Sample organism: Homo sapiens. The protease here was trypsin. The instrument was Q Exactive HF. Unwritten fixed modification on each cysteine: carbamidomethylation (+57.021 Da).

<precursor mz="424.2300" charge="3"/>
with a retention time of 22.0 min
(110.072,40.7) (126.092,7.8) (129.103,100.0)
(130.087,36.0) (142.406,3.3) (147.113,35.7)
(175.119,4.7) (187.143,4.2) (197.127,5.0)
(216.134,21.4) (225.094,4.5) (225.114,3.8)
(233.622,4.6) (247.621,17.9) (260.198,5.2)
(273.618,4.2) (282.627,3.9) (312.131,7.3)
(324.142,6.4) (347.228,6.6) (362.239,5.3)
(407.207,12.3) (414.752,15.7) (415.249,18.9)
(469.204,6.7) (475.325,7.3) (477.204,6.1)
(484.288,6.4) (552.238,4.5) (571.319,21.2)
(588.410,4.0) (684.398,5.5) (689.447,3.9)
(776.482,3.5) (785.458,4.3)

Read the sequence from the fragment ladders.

The precursor, m/z 424.2300 with charge state 3+, has neutral mass 1269.668 Da.

From a start of water plus a proton (19.018), the y ions read from the C-terminal end:
y1 147.113: +128.095 = K
y2 260.198: +113.085 = L/I
y3 347.228: +87.030 = S
y4 484.288: +137.060 = H
y5 571.319: +87.031 = S
y6 684.398: +113.079 = L/I
y7 785.458: +101.060 = T
Going from the last y ion to the whole peptide (MH+): 485.22 = a stretch that the mass alone does not identify

These singly charged ions give only part of the sequence: {485.22}TLSHSLK. Any L could be I.

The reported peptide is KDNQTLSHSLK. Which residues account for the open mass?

KDNQ weighs 485.223, for the gap of 485.22.
Total: 1269.668 Da calculated, 1269.668 Da from the precursor.

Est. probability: 99%
Matched peaks: 129.103: y_1-H2O | 110.072: imm. H | 130.087: y_1-NH3 | 147.113: y_1 | 216.134: a_2 | 571.319: y_5 | 312.131: internal SHS | 469.204: b_4-NH3 | 347.228: y_3 | 484.288: y_4 | 684.398: y_6 | 260.198: y_2 | 785.458: y_7